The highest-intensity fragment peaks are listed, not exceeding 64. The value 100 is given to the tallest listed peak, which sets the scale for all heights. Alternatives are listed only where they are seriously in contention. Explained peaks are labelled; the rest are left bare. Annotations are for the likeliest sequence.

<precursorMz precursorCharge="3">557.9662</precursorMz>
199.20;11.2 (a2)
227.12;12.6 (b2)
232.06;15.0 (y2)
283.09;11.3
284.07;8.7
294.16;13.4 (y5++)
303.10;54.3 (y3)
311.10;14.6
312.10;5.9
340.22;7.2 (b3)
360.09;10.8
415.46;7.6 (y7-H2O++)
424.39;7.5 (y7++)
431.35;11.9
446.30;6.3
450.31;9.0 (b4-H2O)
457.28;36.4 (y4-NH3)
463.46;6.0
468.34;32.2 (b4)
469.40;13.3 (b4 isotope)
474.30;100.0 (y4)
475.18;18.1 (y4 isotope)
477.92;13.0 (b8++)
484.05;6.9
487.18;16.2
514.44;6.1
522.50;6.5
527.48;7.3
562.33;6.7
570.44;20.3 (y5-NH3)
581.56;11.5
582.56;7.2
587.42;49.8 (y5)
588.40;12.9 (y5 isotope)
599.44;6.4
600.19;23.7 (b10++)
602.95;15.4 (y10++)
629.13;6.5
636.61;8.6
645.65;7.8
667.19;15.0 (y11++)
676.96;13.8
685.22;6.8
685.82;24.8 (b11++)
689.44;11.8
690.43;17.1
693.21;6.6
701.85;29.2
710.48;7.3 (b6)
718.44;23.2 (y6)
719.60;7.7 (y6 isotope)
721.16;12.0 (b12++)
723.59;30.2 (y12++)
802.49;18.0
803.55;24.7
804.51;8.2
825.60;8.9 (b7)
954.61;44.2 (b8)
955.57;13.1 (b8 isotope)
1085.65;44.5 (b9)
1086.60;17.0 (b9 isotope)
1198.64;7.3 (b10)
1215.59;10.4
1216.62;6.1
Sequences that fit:
1) LLIQNQDEMIK[Carbamyl]AGR (90%)
Elemental formula: C70H122N22O23S
Precursor mass error: -0.4 ppm
Bond coverage: 10 of 13
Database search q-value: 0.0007
Observed mass: 1670.877 Da

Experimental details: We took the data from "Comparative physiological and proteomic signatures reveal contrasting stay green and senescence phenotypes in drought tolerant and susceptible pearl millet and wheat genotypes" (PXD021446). Species listed for the study: Triticum aestivum and [Pennisetum] glaucum subsp. monodii. Proteins were proteolysed with trypsin. Acquisition details: instrument LTQ Orbitrap Elite, fragmentation CID. Fragments were measured at unit resolution, so match them within 0.5 m/z.